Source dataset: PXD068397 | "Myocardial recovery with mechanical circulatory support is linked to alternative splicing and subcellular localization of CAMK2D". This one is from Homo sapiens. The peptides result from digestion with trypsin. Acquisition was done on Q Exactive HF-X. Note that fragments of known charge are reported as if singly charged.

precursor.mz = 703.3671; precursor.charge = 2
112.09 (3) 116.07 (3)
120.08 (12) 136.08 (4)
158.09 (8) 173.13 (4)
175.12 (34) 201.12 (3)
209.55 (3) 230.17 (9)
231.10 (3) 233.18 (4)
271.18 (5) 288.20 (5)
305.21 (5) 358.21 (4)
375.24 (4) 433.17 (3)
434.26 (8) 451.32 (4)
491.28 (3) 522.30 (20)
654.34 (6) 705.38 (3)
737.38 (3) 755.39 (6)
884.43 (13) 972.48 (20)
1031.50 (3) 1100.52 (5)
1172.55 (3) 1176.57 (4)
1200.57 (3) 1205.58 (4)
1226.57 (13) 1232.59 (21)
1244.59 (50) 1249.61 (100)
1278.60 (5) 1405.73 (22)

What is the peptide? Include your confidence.
[TMTpro]-EGYTEFSLR (prob. 99%)

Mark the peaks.
175.12,y1+
1405.73,precursor+
972.48,y8+
522.30,y4+
884.43,b5+
120.08,imm F
158.09,y1-NH3+
434.26,b1+
654.34,b3+
755.39,b4+
1100.52,b7-H2O+
288.20,y2+
271.18,y2-NH3+
305.21,tag ion
375.24,y3+
136.08,imm Y
358.21,y3-NH3+
112.09,imm R-NH3
1031.50,b6+
737.38,b4-H2O+
491.28,b2+

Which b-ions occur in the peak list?
b1, b2, b3, b4, b5 and b6.

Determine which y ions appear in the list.
y1, y2, y3, y4 and y8.

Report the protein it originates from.
Spondin-1 (SPON1, Q9HCB6), residues 56 to 64.